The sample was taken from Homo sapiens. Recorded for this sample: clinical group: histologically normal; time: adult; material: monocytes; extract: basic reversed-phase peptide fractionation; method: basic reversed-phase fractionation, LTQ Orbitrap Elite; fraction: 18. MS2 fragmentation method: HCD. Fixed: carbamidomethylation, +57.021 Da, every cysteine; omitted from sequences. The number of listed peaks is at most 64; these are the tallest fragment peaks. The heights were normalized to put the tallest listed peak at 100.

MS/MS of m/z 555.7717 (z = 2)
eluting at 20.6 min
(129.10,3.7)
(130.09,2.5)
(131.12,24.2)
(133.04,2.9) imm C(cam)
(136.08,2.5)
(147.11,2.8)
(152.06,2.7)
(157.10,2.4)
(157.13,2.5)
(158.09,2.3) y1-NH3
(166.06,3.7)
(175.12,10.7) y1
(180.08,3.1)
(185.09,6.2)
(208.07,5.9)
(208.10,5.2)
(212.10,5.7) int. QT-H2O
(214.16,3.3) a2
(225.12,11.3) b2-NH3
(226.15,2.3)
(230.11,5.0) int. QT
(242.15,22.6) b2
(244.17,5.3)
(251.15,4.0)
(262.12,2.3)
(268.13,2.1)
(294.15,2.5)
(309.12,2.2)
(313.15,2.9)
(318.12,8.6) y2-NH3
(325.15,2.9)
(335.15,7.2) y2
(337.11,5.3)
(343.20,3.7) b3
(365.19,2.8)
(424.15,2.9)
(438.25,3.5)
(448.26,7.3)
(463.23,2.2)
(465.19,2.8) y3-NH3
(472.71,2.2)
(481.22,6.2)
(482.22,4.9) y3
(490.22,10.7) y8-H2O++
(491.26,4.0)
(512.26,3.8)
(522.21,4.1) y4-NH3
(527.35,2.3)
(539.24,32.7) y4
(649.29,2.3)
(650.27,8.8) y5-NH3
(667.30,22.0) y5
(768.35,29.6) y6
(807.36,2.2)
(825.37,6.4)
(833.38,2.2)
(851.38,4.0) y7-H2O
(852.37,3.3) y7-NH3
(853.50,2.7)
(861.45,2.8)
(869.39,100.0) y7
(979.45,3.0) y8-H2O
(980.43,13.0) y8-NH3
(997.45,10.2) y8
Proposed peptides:
  IQTTQGFCR (very high, 99%)
Modifications: only the fixed ones; Formula: C46H75N15O15S; Mass error: +0.1 ppm; Matched intensity: 68%; Bond coverage: 8 of 8; Organism: Homo sapiens; Precursor neutral mass: 1109.529 Da; Residues whose order the peaks leave open: none